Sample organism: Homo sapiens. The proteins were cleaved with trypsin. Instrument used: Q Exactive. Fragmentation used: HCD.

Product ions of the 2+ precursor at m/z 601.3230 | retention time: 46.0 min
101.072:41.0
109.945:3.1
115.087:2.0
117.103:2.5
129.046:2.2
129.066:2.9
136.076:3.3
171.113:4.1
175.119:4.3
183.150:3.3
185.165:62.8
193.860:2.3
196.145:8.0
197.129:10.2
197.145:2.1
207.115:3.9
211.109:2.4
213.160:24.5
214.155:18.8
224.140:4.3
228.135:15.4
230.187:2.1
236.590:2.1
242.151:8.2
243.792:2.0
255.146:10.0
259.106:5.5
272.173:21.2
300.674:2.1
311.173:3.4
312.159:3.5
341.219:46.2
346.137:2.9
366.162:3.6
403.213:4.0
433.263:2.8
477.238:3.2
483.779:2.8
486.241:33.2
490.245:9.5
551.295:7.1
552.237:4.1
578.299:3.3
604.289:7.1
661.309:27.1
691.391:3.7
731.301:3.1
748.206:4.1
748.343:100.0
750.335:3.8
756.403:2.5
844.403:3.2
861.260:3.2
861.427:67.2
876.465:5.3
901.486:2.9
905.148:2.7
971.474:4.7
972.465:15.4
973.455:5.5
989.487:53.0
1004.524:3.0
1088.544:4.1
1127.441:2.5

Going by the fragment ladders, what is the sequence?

Precursor neutral mass is 1200.631 Da (m/z 601.3230, charge state 2+).

y series | from C-terminus | start H2O + H+ (19.018):
y1 175.119: +156.101 = R
y2 272.173: +97.054 = P
y3 403.213: +131.040 = M
y4 490.245: +87.032 = S
y5 604.289: +114.044 = N
y6 661.309: +57.020 = G
y7 748.343: +87.034 = S
y8 861.427: +113.084 = L/I
y9 989.487: +128.060 = Q
The whole peptide (MH+) lies 212.15 above the last y ion, matching maybe L/I + V; order not shown

b ladder, starting at 1.007 for a proton, read from the N-terminus:
b2 213.160: +212.153 = maybe L/I + V; order not shown
b3 341.219: +128.059 = Q

So far the sequence reads <212.153>QLSGNSMPR, with masses in place of the unread parts. Leu and Ile weigh the same, so both are written L.

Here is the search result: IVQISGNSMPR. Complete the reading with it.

Gap 212.153 -> IV (212.152)
Peptide mass: 1200.628 Da (calculated).

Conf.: almost certain
Interpreted peaks: y1 (175.119), y2 (272.173), y3 (403.213), y4 (490.245), y5 (604.289), y6 (661.309), y7 (748.343), y8 (861.427), y9 (989.487), b2 (213.160), b3 (341.219), y2-NH3 (255.146), y7-NH3 2+ (366.162), y8-NH3 (844.403), y9-H2O (971.474), y9-NH3 (972.465), y9-H2O 2+ (486.241), a2 (185.165), internal QI-CO (214.155), internal VQ (228.135), internal QI (242.151), internal SGN (259.106), internal SGNS (346.137), immonium Q (101.072)